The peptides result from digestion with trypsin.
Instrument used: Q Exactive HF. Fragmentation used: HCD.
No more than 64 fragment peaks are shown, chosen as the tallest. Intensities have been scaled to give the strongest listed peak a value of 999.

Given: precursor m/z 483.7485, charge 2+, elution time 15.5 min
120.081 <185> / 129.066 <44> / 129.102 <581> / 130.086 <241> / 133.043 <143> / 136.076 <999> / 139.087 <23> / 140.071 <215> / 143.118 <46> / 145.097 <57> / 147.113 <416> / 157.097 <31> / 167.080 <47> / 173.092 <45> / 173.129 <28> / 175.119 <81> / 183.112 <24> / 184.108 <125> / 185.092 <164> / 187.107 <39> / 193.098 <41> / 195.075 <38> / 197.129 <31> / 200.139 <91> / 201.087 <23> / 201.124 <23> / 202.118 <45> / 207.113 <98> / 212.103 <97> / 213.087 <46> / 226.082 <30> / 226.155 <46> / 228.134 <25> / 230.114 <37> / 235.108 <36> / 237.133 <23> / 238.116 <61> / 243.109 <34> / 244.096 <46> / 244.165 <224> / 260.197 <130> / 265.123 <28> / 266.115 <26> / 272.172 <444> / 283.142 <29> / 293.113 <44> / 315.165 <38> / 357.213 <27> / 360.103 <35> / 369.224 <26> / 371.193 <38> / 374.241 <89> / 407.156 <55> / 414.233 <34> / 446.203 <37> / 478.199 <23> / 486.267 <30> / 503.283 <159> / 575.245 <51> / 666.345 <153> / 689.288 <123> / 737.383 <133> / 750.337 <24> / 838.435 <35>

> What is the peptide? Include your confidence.
QTAYENLK (prob. 99%)

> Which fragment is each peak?
y1 (147.11) | y2 (260.20) | y3 (374.24) | y4 (503.28) | y5 (666.35) | y6 (737.38) | y7 (838.44) | b2 (230.11) | y1-18 (129.10) | y1-17 (130.09) | y3-17 (357.21) | b2-18 (212.10) | b2-17 (213.09) | b3-18 (283.14) | b4-18 (446.20) | b5-18 (575.25) | b6-18 (689.29) | a2 (202.12) | TA-28 internal (145.10) | TA internal (173.09) | NL-28 internal (200.14) | AY-28 internal (207.11) | NL internal (228.13) | AY internal (235.11) | YE internal (293.11) | YEN internal (407.16) | Imm-Y (136.08)

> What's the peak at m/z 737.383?
The peak at m/z 737.383 comes from y6, that is, the last 6 residues (AYENLK), charge 1+.

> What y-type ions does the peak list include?
y1, y2, y3, y4, y5, y6 and y7.

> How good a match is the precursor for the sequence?
The calculated m/z equals 483.7482; accordingly, the error equals +0.7 ppm.